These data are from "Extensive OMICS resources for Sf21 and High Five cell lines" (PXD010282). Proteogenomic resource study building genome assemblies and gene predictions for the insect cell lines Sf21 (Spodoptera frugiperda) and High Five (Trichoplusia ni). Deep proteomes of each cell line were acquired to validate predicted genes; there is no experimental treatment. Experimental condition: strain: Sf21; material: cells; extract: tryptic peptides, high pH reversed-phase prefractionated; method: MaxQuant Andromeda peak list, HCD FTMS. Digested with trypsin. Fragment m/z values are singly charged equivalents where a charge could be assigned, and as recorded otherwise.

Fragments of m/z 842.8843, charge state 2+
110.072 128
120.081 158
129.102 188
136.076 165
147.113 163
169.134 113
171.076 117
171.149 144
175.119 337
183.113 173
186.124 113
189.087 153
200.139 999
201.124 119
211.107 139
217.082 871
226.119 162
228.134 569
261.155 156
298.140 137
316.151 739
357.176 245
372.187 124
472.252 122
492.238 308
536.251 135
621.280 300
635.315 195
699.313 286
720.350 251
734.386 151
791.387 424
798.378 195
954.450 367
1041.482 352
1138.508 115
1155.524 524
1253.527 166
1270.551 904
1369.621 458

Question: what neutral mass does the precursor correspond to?
Subtract 1.00728 from the m/z and multiply the result by 2: 1683.754 Da.

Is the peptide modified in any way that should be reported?
No.

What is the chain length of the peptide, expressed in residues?
Residue count: 14.

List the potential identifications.
TDVVDNSYAVEWMR (99%)

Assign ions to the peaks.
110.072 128 n/a
120.081 158 n/a
129.102 188 n/a
136.076 165 imm Y
147.113 163 n/a
169.134 113 n/a
171.076 117 n/a
171.149 144 n/a
175.119 337 y1
183.113 173 n/a
186.124 113 n/a
189.087 153 a2
200.139 999 n/a
201.124 119 n/a
211.107 139 n/a
217.082 871 b2
226.119 162 n/a
228.134 569 n/a
261.155 156 n/a
298.140 137 b3-H2O
316.151 739 b3
357.176 245 n/a
372.187 124 n/a
472.252 122 n/a
492.238 308 y3
536.251 135 n/a
621.280 300 y4
635.315 195 n/a
699.313 286 n/a
720.350 251 y5
734.386 151 n/a
791.387 424 y6
798.378 195 n/a
954.450 367 y7
1041.482 352 y8
1138.508 115 y9-NH3
1155.524 524 y9
1253.527 166 y10-NH3
1270.551 904 y10
1369.621 458 y11